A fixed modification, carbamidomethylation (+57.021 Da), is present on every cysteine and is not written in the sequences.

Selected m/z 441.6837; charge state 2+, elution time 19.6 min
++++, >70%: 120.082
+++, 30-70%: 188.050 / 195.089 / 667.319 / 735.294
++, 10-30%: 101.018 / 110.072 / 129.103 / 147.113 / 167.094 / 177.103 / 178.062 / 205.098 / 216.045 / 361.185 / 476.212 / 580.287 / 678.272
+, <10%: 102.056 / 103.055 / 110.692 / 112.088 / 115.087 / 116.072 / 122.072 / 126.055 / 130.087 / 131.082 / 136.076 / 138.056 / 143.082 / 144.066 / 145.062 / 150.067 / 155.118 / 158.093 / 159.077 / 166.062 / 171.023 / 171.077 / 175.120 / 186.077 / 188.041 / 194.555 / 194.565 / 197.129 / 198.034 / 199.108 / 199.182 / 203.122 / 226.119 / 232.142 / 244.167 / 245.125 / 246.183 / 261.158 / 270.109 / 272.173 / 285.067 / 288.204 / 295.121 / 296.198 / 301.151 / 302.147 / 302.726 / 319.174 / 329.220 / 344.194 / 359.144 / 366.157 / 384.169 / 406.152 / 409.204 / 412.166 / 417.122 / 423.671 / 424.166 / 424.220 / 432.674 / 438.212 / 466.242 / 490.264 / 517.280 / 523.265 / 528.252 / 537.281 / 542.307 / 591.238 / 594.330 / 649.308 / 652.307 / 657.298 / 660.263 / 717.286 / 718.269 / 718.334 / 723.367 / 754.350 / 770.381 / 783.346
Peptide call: FGSDDEGR (99%)
Molecular formula: C35H51N11O16 | Calculated monoisotopic mass: 881.3515 Da | Share of listed intensity explained: 36% | Protein: Parathyroid hormone-related protein (PTHLH, P12272) | Observed mass: 881.353 Da | Residues whose order the peaks leave open: none
Marked peaks: 120.082: imm F, 735.294: y7, 678.272: y6, 205.098: b2, 177.103: a2, 476.212: y4, 361.185: y3, 717.286: y7-H2O, 232.142: y2, 175.120: y1, 591.238: y5, 102.056: imm E, 158.093: y1-NH3, 359.144: y7-H2O++, 718.269: y7-NH3, 660.263: y6-H2O, 112.088: imm R-NH3

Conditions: The biological material was derived from Homo sapiens. Experimental condition: material: saliva; clinical group: healthy. Digestion of the proteins employed trypsin. Fragment ions were generated by HCD.